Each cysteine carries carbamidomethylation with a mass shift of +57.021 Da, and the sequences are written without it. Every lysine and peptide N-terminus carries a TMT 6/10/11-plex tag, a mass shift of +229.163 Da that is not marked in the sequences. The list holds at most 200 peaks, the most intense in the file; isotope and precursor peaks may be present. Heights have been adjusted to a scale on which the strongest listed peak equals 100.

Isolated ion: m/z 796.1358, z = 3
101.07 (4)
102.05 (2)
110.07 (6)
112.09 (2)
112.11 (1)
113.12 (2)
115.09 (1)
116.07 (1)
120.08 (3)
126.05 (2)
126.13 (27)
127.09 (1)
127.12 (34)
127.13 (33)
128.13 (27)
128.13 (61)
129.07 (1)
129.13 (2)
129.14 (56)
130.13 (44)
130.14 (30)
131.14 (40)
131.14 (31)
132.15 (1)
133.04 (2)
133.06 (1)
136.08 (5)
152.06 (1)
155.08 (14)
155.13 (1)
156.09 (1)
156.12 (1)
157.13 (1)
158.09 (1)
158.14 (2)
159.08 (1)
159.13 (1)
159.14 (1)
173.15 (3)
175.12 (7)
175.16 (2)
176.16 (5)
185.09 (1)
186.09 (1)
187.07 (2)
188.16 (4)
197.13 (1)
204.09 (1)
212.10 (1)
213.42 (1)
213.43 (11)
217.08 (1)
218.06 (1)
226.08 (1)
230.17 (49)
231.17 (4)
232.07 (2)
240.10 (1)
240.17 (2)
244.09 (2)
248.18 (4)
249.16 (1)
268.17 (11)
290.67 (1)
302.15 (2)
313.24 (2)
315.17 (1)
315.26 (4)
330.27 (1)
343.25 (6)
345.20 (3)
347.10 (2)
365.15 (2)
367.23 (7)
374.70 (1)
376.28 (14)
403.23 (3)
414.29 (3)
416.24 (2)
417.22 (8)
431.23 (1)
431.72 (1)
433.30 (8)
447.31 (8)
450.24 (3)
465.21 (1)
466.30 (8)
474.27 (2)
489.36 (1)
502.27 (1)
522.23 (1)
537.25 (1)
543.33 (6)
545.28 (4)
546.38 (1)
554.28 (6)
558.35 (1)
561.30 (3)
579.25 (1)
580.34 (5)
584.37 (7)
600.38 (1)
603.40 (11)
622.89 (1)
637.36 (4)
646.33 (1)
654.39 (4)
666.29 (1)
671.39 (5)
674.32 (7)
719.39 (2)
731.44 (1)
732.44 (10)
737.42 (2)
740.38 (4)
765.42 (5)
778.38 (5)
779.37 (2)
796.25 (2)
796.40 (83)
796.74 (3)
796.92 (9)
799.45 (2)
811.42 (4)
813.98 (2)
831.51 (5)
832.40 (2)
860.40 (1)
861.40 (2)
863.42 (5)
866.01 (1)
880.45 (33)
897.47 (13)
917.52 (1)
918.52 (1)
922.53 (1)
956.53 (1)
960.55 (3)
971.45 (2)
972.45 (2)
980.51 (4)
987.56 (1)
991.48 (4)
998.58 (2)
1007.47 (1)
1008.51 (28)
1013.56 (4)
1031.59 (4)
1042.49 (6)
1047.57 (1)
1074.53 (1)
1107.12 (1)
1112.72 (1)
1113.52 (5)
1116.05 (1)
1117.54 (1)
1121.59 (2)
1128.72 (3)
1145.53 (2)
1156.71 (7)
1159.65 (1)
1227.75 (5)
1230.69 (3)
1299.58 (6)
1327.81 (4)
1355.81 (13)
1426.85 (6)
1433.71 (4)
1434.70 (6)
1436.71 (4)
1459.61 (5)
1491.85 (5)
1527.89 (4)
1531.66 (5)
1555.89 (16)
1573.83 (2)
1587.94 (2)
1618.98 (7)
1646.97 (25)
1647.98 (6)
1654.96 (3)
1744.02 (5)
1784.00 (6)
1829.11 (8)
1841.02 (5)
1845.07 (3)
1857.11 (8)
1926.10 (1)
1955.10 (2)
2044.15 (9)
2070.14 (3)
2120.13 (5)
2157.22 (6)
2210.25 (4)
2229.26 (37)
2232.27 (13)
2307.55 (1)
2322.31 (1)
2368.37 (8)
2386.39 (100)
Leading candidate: IAEQQKAQAEVEGLGK (near certain)
PTMs: only the fixed ones
Calculated mass: 2385.3836 Da
Precursor mass error: +0.8 ppm
Matched intensity: 52%
Bond coverage: 15 of 15
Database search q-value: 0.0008
From protein: Plectin (PLEC, Q15149)
Protein positions: 1160-1175
Organism: Homo sapiens
Order not shown by the fragments: none
Interpreted peaks: 101.07 [immonium Q], 102.05 [immonium E], 126.13 [reporter ion], 127.12 [reporter ion], 127.13 [reporter ion], 128.13 [reporter ion], 128.13 [reporter ion], 129.13 [reporter ion], 129.14 [reporter ion], 130.13 [reporter ion], 130.14 [reporter ion], 131.14 [reporter ion], 131.14 [reporter ion], 132.15 [reporter ion iso1], 230.17 [whole tag], 231.17 [whole tag iso1], 315.26 [a1], 343.25 [b1], 376.28 [y1], 414.29 [b2], 433.30 [y2], 543.33 [b3], 546.38 [y3], 603.40 [y4], 671.39 [b4], 732.44 [y5], 799.45 [b5], 831.51 [y6], 922.53 [y13²⁺], 960.55 [y7], 1013.56 [y15-H2O²⁺], 1031.59 [y8], 1128.72 [a6], 1156.71 [b6], 1159.65 [y9], 1227.75 [b7], 1230.69 [y10], 1327.81 [a8], 1355.81 [b8], 1426.85 [b9], 1527.89 [a10], 1555.89 [b10], 1587.94 [y11], 1654.96 [b11], 1784.00 [b12], 1841.02 [b13], 1955.10 [y14-H2O], 2044.15 [y15], 2386.39 [prec]

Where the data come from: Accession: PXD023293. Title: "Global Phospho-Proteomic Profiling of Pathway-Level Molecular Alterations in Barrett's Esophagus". Organism: Homo sapiens. Experimental condition: material: esophageal biopsy; multiplexed: Barrett's esophagus, paired adjacent normal and non-Barrett's control biopsies. enzyme=trypsin. The mass spectrometer used for acquisition was Q Exactive HF-X. Charge deconvolution was applied to those fragments whose charge was readable.